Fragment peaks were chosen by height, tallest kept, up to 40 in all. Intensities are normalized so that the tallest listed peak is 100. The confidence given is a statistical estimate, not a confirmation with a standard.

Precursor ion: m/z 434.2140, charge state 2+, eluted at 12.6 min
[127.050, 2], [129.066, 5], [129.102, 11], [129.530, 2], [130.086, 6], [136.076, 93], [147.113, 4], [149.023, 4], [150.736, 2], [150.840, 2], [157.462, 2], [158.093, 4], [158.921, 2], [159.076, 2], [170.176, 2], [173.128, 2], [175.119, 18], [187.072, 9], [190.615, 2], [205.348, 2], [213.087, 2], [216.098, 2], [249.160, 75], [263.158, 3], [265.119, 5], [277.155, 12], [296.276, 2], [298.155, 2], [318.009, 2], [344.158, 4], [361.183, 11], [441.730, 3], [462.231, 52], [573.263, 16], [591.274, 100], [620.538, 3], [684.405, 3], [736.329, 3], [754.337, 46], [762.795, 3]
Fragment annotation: {"y(1)": 175.119, "y(3)": 361.183, "y(4)": 462.231, "y(5)": 591.274, "y(6)": 754.337, "b(2)": 277.155, "y(1)-NH3": 158.093, "y(3)-NH3": 344.158, "y(5)-H2O": 573.263, "y(6)-H2O": 736.329, "a(2)": 249.160, "internal TG": 159.076, "internal GE": 187.072, "Y immonium": 136.076}
Sequence: LYETGER
Confidence in the match: 99%
Mods: none
Elemental formula: C37H58N10O14
Calculated monoisotopic mass: 866.4134 Da
Precursor mass error: +0.1 ppm
Intensity explained: 85%
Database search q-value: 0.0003
Protein match: Tetratricopeptide repeat protein (THSYN_27430, A0A2K8UFP2)
Residues: 370-376
Organism: Candidatus Thiodictyon
Measured neutral mass: 866.413 Da

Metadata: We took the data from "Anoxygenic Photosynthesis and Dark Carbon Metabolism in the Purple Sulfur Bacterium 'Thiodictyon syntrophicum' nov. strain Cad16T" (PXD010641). The sample under study is from Candidatus Thiodictyon syntrophicum str. Cad16. Sample details: strain: Cad16T; genome: GCA_002813775.1; material: cells from in situ dialysis bag culture; medium: autotrophic Pfennig's medium II; setting: Lake Cadagno chemocline, in situ. Proteins were subjected to digestion with trypsin. Tandem mass spectra were obtained on Q Exactive by means of HCD fragmentation.